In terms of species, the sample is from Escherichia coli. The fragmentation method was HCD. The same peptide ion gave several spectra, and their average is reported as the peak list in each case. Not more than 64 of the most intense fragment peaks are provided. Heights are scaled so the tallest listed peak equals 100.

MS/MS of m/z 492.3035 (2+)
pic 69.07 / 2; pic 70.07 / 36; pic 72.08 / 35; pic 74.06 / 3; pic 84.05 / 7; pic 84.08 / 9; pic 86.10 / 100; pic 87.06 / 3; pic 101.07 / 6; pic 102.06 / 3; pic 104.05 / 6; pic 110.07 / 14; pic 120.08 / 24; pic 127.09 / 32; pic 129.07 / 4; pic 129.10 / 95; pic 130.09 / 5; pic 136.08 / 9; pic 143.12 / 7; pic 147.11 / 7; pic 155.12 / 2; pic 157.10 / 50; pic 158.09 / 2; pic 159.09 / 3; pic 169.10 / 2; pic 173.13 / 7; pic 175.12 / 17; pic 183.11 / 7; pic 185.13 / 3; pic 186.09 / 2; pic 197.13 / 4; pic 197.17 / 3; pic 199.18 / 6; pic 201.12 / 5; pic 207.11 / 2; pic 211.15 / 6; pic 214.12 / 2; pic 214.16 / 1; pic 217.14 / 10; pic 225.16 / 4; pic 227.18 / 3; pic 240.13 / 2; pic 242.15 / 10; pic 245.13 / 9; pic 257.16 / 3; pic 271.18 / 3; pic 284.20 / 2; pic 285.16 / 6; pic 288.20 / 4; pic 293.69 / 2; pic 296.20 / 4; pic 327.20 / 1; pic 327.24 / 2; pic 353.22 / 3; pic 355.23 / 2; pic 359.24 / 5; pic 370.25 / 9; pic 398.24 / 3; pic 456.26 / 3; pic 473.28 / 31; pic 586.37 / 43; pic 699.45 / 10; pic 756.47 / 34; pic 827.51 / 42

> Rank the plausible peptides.
GVAGLINAIR
Reliability: 0.99
Alternatives: -

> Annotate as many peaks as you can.
ion	m/z
imm(V)	72.08
imm(L/I)	86.10
imm(N)	87.06
int. AG-CO	101.07
int. AG	129.07
a2	129.10
b2	157.10
y1-NH3	158.09
y1	175.12
int. AI	185.13
int. NA	186.09
int. LI-CO	199.18
int. LI	227.18
int. AGL	242.15
a4	257.16
y2-NH3	271.18
int. GLI	284.20
b4	285.16
y2	288.20
y5++	293.69
int. AGLI	355.23
y3	359.24
a5	370.25
b5	398.24
y4-NH3	456.26
y4	473.28
y5	586.37
y6	699.45
y7	756.47
y8	827.51